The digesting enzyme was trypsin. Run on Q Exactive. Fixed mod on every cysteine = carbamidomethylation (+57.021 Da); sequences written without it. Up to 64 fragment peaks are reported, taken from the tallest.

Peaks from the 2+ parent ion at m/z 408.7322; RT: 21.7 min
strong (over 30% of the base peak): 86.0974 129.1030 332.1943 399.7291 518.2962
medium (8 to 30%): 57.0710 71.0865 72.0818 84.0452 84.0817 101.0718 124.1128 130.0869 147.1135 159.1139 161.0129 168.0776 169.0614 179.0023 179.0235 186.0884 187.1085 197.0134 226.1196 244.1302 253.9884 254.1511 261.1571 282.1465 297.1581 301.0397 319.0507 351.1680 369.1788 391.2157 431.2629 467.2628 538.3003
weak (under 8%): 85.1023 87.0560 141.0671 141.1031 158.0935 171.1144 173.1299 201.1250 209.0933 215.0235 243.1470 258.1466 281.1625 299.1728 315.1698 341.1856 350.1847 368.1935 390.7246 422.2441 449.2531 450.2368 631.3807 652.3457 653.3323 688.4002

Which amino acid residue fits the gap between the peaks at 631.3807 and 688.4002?
Gap 57.0195: glycine (G), residue mass 57.0215.

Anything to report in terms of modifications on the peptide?
No reportable modification.

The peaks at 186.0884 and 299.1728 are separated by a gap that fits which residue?
The step is 113.0844; leucine or isoleucine (L/I) has residue mass 113.0841 and matches it.

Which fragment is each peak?
m/z 147.11: y1
m/z 261.16: y2
m/z 332.19: y3
m/z 431.26: y4
m/z 518.30: y5
m/z 631.38: y6
m/z 688.40: y7
m/z 186.09: b2
m/z 299.17: b3
m/z 129.10: y1-H2O
m/z 130.09: y1-NH3
m/z 243.15: y2-H2O
m/z 244.13: y2-NH3
m/z 315.17: y3-NH3
m/z 168.08: b2-H2O
m/z 169.06: b2-NH3
m/z 281.16: b3-H2O
m/z 282.15: b3-NH3
m/z 368.19: b4-H2O
m/z 369.18: b4-NH3
m/z 467.26: b5-H2O
m/z 538.30: b6-H2O
m/z 652.35: b7-H2O
m/z 653.33: b7-NH3
m/z 101.07: a1
m/z 158.09: a2
m/z 399.73: parent-H2O++
m/z 159.11: internal-SV-CO
m/z 171.11: internal-GI
m/z 173.13: internal-IS-CO
m/z 187.11: internal-SV
m/z 201.13: internal-IS
m/z 258.15: internal-GIS
m/z 72.08: immonium V
m/z 84.05: immonium Q-NH3
m/z 84.08: immonium K-NH3
m/z 86.10: immonium L/I
m/z 87.06: immonium N

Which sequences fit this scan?
QGISVANK [very high, 99%]